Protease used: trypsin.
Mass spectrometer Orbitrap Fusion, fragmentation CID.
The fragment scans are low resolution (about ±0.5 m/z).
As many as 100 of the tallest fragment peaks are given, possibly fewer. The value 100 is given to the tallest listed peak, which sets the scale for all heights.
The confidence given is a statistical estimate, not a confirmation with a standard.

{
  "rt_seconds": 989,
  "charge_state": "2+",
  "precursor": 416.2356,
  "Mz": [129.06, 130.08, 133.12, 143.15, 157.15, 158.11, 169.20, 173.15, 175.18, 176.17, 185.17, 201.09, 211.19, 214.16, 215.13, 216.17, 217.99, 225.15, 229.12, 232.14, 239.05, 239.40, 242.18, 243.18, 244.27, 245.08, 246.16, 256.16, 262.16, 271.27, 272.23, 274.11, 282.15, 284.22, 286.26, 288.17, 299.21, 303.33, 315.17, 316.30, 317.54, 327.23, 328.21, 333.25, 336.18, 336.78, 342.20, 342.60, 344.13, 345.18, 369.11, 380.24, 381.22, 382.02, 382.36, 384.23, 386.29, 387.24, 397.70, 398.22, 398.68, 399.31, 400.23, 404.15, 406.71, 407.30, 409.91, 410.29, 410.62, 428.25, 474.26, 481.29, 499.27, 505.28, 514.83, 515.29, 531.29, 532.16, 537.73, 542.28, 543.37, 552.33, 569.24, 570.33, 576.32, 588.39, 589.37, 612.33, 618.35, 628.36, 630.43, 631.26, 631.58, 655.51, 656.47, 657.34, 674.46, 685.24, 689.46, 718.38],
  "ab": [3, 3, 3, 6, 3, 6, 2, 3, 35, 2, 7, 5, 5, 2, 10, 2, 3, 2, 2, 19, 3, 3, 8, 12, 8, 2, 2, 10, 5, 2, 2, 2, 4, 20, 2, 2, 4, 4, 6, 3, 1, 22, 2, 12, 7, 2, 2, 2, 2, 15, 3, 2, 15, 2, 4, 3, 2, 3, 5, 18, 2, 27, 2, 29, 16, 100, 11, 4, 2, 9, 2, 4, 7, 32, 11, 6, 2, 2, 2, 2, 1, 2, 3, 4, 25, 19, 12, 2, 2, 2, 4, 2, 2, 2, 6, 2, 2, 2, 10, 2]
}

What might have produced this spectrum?
- AALATAASR	confident

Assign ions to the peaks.
y1 = 175.18, y2 = 262.16, y3 = 333.25, y4 = 404.15, y5 = 505.28, y6 = 576.32, y7 = 689.46, y7++ = 345.18, b2 = 143.15, b3 = 256.16, b4 = 327.23, b5 = 428.25, b6 = 499.27, b7 = 570.33, y1-H2O = 157.15, y1-NH3 = 158.11, y3-H2O = 315.17, y4-H2O = 386.29, y4-NH3 = 387.24, b5-H2O = 410.29, b6-H2O = 481.29, prec-H2O++ = 407.30

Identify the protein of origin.
Uncharacterized protein (AB1Y20_010926, A0AB34ISP5), residues 22 to 30.

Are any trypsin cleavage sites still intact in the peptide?
None present.

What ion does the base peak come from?
The peak at m/z 407.30 is the ion prec-H2O++, which here means the whole peptide after loss of water.

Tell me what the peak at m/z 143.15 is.
m/z 143.15 is b2: the first 2 residues (AA), charge 1+.